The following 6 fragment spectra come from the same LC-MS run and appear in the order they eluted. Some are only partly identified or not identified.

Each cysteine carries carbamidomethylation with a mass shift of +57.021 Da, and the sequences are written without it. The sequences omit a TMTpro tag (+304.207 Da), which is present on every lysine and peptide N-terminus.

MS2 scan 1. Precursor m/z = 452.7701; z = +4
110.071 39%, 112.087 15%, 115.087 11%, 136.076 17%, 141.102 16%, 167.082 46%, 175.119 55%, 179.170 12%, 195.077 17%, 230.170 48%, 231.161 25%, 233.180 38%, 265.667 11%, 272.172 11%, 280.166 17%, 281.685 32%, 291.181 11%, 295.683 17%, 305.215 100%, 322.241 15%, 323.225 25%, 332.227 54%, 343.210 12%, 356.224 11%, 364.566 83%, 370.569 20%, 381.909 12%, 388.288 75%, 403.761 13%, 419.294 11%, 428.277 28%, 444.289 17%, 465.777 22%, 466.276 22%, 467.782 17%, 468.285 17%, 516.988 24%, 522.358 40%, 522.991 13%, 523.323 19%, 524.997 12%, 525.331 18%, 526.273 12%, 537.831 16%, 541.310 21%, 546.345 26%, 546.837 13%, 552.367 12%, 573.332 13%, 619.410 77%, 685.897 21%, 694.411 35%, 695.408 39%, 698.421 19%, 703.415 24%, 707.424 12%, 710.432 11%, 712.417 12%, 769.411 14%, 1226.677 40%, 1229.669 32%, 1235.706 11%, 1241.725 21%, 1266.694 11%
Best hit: unknown

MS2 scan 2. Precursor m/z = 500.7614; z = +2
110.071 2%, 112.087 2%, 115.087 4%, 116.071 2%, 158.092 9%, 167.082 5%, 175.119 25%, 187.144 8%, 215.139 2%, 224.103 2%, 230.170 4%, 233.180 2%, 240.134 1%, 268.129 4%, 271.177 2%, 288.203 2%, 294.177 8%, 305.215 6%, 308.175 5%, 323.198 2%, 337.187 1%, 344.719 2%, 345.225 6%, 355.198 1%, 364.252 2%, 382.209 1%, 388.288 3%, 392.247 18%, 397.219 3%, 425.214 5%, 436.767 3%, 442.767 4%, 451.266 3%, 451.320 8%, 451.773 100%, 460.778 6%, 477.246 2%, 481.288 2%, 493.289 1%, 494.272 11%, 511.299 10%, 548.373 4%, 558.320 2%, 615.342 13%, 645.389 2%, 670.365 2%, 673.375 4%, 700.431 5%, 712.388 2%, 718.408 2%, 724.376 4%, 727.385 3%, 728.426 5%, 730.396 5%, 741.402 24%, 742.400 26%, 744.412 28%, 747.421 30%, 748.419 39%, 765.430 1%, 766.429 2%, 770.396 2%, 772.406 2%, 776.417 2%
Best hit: no reliable match

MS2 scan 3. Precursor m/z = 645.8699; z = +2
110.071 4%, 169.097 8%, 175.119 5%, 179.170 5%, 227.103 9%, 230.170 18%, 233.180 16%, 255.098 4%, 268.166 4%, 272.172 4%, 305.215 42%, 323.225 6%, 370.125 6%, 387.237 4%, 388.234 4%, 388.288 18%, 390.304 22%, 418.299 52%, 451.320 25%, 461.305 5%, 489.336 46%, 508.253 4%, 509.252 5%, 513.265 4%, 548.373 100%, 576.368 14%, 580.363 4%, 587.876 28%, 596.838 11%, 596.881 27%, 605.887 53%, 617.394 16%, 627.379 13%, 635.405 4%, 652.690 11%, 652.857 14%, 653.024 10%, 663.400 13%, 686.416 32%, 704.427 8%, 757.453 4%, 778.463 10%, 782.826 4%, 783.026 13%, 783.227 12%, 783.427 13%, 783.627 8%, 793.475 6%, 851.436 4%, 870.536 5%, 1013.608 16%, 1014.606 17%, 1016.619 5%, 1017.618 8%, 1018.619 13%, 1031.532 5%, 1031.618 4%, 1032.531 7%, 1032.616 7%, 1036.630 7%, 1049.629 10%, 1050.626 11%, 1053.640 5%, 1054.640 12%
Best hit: unassigned

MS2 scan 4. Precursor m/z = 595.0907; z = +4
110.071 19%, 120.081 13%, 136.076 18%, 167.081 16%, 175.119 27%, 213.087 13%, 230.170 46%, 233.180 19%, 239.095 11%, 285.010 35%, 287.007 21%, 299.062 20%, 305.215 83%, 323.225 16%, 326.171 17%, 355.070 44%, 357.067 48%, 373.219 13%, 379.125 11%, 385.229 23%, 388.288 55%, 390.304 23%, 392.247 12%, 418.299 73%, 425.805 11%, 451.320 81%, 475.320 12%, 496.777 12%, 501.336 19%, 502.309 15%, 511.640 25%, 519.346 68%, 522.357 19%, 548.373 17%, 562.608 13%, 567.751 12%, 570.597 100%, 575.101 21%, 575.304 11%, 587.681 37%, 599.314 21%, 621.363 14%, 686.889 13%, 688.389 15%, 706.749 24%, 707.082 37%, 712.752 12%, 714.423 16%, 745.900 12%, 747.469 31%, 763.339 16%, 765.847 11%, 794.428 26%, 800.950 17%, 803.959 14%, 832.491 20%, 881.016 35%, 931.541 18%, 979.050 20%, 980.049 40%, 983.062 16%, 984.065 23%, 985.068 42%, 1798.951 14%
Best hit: none found

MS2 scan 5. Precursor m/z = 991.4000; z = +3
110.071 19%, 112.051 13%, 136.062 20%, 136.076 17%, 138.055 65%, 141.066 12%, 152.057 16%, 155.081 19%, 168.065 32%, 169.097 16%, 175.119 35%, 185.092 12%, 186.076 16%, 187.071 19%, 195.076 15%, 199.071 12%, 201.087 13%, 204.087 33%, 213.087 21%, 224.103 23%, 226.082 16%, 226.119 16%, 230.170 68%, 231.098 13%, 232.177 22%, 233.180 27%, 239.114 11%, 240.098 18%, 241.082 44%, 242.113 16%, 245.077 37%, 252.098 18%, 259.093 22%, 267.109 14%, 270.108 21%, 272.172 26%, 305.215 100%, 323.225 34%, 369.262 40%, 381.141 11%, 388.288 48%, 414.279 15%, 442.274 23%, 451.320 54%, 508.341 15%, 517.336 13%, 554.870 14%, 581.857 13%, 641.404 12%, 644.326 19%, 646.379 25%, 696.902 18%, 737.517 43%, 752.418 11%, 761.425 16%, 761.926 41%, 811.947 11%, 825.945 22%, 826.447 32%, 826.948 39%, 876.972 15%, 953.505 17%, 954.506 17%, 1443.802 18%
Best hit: unidentified

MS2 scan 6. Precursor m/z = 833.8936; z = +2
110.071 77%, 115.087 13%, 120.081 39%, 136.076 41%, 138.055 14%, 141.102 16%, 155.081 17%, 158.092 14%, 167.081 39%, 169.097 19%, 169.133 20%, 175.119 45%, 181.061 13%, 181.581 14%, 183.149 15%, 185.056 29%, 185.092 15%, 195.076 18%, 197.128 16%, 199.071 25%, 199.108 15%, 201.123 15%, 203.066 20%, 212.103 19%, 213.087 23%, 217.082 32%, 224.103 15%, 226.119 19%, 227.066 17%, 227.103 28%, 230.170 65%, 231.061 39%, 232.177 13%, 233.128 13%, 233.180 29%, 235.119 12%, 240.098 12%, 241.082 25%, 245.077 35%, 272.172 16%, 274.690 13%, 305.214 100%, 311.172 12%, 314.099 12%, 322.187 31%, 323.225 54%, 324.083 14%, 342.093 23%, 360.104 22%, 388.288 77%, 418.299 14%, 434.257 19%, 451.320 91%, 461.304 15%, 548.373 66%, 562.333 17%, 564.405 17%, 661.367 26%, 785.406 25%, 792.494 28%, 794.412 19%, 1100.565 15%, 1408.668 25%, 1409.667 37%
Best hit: ENSFGS(ph)PLEFR (35%); else ENS(ph)FGSPLEFR (25%)
Peak identities, taking the likeliest candidate: immonium F at 120.081, y1-NH3 at 158.092, y1 at 175.119, whole tag at 305.214, y2 at 322.187, b1 at 434.257, y5 at 661.367

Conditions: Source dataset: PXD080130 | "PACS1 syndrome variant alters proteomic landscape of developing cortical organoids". The sample material stems from Homo sapiens. Sample conditions: material: cortical organoids. Digestion: trypsin. For these measurements the instrument was Orbitrap Fusion Lumos and fragmentation was done by HCD.